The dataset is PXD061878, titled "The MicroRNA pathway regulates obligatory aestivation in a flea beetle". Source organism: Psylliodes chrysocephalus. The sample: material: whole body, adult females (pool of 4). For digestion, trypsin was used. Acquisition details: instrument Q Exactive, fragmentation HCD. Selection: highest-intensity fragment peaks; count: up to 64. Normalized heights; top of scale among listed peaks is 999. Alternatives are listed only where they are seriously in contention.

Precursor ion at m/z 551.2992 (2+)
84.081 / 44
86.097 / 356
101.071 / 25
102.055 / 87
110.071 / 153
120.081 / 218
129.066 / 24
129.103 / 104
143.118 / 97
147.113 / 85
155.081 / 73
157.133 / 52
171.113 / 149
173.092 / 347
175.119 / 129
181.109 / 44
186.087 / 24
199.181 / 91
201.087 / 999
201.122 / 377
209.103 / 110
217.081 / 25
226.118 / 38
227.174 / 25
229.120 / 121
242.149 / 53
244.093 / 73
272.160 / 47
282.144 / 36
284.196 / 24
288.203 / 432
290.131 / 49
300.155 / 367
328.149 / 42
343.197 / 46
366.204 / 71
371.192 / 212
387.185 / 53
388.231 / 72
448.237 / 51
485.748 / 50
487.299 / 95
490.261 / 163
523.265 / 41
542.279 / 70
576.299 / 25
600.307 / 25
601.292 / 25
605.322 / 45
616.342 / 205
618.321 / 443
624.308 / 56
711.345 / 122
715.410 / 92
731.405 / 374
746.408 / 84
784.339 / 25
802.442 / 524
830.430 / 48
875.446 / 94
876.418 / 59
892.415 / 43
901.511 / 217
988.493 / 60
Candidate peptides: {"LGTDVEVVNR": 0.99}
Molecular formula: C46H80N14O17; Calculated mass: 1100.5826 Da; Intensity explained: 18%; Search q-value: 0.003; Taxon: Psylliodes chrysocephalus; Precursor neutral mass: 1100.584 Da
Annotation: [(175.119, "y1"), (388.231, "y3"), (487.299, "y4"), (616.342, "y5"), (715.410, "y6"), (830.430, "y7"), (171.113, "b2"), (272.160, "b3"), (387.185, "b4"), (485.748, "y9-H2O 2+"), (143.118, "a2"), (86.097, "immonium L/I"), (102.055, "immonium E")]
Probably mixed in: AEVAIQSDIR, charge 2, m/z 551.30; its peaks: b2 201.087, y2 288.203, b3 300.155, b4 371.192, y4 490.261, y5 618.321, y6 731.405, y7 802.442, y8 901.511